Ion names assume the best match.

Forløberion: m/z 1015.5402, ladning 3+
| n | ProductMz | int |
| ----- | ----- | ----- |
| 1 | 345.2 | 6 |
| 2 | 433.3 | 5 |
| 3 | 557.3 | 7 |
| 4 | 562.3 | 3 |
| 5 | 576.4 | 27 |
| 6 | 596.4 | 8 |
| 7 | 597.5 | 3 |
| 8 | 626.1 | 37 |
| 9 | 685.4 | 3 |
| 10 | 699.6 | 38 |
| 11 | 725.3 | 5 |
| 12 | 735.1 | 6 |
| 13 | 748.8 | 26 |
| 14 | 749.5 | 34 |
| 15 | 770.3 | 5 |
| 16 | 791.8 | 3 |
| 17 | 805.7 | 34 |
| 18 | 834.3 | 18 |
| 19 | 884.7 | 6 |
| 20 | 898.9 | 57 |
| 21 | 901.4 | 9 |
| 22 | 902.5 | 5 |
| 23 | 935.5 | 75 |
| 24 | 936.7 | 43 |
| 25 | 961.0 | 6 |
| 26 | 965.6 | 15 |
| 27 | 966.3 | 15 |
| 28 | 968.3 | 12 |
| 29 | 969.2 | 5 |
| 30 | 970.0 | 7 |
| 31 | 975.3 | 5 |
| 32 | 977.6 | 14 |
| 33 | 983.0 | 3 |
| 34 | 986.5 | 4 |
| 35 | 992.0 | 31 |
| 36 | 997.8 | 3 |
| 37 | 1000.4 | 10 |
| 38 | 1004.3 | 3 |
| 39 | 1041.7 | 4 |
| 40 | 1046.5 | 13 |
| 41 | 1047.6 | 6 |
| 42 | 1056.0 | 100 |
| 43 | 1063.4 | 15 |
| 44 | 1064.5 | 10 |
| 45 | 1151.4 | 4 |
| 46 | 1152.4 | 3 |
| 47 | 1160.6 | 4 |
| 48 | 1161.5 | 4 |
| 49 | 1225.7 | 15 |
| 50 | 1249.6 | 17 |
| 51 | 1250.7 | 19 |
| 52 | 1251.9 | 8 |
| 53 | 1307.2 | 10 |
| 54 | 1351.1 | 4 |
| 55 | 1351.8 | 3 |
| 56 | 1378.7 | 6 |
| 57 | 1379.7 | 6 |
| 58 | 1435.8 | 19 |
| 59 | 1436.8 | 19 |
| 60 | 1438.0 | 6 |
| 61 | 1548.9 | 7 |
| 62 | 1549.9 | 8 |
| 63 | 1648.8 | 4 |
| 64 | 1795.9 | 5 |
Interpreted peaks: 433.3 [y2 +GK(tmt)], 596.4 [y3 +Y], 725.3 [y4 +E], 935.5 [y6 +PI], 1063.4 [y7 +Q], 1249.6 [y8 +W], 1378.7 [y9 +E], 1435.8 [y10 +G], 1548.9 [y11 +L], 345.2 [b1 +(tmt)-D], 557.3 [b3 +PD], 770.3 [b5 +VN], 901.4 [b6 +M], 1151.4 [b8 +LH], 576.4 [b8^2], 1250.7 [b9 +V], 626.1 [b9^2], 699.6 [b10^2 +F], 748.8 [b11^2 +V], 805.7 [b12^2 +L], 834.3 [b13^2 +G], 1795.9 [b14 +E], 898.9 [b14^2], 992.0 [b15^2 +W], 1056.0 [b16^2 +Q], 1160.6 [b18^2 +PI], 1648.8 [b13-18], 986.5 [a7], 1046.5 [y7-17 or b16-18^2], 597.5 [y3 isotope], 902.5 [b6 isotope], 1064.5 [y7 isotope], 1152.4 [b8 isotope], 1436.8 [y10 isotope], 1549.9 [y11 isotope]
Candidates, best first:
1. (tmt)-DPDVNMLHVFVLGEWQPIEYGK(tmt) (prob. 99%)
Modifications: a TMT 6/10/11-plex tag on the N-terminus and a TMT 6/10/11-plex tag on K22; Theoretical neutral mass: 3043.5883 Da; Protein match: Acyl-CoA 6-desaturase (FADS2, O95864); Location: 230-251; Organism: Homo sapiens; Observed mass: 3043.599 Da

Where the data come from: The sample originates from Homo sapiens. Experimental condition: material: cells (streptavidin-enriched proximity-labeled proteins); genotype: doxycycline-inducible AT1R-APEX overexpression; extract: biotin-streptavidin enrichment; method: TMT multiplexed labeling, Orbitrap. Proteins were subjected to digestion with trypsin. Fragmentation: CID. Expect fragment mass errors of up to 0.5 m/z.